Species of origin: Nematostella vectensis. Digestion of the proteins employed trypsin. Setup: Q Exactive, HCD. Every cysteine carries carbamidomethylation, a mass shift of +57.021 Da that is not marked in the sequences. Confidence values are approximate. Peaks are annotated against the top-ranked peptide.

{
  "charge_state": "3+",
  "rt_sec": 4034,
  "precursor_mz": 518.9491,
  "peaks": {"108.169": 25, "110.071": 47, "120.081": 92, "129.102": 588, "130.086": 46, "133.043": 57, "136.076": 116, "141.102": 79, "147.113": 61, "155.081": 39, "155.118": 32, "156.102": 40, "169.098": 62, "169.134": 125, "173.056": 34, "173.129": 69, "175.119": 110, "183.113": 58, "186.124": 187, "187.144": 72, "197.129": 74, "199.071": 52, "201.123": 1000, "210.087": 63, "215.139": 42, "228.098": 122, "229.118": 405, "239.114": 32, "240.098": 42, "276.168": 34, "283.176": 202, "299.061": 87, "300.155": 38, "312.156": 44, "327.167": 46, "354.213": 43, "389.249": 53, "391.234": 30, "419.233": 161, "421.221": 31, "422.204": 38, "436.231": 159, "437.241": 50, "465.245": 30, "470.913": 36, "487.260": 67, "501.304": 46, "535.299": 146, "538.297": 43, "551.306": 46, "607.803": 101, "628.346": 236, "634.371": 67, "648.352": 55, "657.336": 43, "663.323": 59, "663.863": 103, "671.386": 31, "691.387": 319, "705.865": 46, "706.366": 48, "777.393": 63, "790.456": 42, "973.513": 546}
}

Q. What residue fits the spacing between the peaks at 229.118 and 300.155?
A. The spacing of 71.037 matches alanine (A), whose residue mass is 71.037.

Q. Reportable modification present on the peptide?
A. No.

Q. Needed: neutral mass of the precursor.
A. Neutral mass: 1553.825 Da; formula: (m/z − 1.00728) × 3.

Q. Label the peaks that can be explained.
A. y1 +R (175.119), y2 +T (276.168), y3 +I (389.249), y5 +CV (648.352), y6 +E (777.393), y8 +PV (973.513), y8²⁺ (487.260), y9²⁺ +K (551.306), y11²⁺ +PG (628.346), y11³⁺ (419.233), y12²⁺ +A (663.863), b2 +DI (229.118), b3 +A (300.155), y3-H2O²⁺ (186.124), a2 (201.123), int(AP-CO) (141.102), int(PG) (155.081), int(AP) (169.098), int(PV-CO) (169.134), int(IT-CO) (187.144), int(PV) (197.129), int(IT) (215.139), int(PGK) (283.176), int(APGK) (354.213), imm C(cam) (133.043)

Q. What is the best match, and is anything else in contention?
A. DIAPGKPVECVITR
Posterior probability: 99%
Alternative assignments: none found
Further peaks fit a co-eluting peptide: GSTVGVVGFGR (2+), giving y4 (436.231), y5 (535.299), y6 (634.371), y7 (691.387), y8 (790.456)